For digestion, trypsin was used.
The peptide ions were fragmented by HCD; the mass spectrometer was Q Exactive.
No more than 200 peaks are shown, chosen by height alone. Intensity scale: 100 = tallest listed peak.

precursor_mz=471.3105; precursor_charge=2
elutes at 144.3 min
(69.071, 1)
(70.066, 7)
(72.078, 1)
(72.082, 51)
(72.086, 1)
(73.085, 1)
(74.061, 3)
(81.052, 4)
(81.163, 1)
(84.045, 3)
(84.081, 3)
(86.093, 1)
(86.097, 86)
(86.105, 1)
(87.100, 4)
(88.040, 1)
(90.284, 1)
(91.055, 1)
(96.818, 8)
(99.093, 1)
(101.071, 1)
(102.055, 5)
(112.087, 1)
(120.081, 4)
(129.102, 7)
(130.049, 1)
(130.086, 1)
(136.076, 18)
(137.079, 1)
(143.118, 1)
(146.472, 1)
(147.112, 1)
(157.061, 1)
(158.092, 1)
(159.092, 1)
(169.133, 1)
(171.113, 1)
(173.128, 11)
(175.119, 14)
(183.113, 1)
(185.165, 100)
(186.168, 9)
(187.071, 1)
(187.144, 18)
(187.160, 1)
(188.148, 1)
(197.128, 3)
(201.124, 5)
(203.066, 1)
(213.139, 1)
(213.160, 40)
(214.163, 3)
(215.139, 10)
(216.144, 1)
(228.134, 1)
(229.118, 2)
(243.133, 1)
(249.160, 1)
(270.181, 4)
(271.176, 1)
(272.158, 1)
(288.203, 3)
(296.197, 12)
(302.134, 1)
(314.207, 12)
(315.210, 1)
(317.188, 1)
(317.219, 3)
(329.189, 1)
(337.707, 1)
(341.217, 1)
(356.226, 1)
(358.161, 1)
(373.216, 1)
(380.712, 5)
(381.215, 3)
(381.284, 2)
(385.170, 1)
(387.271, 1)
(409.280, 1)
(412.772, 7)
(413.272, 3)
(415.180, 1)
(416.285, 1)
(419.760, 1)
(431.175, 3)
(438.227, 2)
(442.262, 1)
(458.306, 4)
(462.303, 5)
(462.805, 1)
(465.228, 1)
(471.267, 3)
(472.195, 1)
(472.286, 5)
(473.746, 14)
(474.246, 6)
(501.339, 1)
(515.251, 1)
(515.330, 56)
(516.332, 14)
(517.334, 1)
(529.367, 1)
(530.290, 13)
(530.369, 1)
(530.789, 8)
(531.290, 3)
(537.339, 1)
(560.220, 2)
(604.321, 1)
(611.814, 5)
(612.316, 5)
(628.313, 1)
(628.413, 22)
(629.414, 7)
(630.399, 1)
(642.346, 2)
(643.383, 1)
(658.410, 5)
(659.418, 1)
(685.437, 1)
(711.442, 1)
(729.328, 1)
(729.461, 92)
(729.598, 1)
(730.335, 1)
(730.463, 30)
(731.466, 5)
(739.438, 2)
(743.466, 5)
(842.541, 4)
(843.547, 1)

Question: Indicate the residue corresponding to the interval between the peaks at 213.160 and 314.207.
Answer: They sit 101.047 apart, and that matches threonine (T) (residue mass 101.048).

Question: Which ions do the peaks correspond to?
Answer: 185.165 a2 | 729.461 y7 | 86.097 Imm-L/I | 515.330 y5 | 72.082 Imm-V | 213.160 b2 | 730.463 y7 isotope | 628.413 y6 | 187.144 int. IT-CO | 175.119 y1 | 516.332 y5 isotope | 296.197 b3-H2O | 314.207 b3 | 215.139 int. IT | 186.168 a2 isotope | 629.414 y6 isotope | 412.772 y8-H2O++ | 462.303 p-H2O++ | 731.466 y7 2nd isotope | 458.306 y4 | 842.541 y8 | 87.100 Imm-L/I isotope | 214.163 b2 isotope | 413.272 y8-H2O++ isotope | 288.203 y2 | 74.061 Imm-T | 197.128 int. IT-H2O | 143.118 int. LG-CO | 315.210 b3 isotope | 341.217 int. LGAV | 73.085 Imm-V isotope | 271.176 y2-NH3 | 158.092 y1-NH3 | 272.158 int. TLG | 356.226 y7-H2O++ | 517.334 y5 2nd isotope | 171.113 int. LG | 188.148 int. IT-CO isotope | 843.547 y8 isotope | 387.271 y3 | 409.280 b4-H2O | 462.805 p-H2O++ isotope | 537.339 b6-H2O | 228.134 int. GAV | 112.087 Imm-R-NH3 | 216.144 int. IT isotope

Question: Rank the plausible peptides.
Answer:
#1 VITLGAVIR [very strong, 99%]

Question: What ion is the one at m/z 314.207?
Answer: The peak at m/z 314.207 is assigned to b3, which represents the first 3 residues (VIT), charge 1+.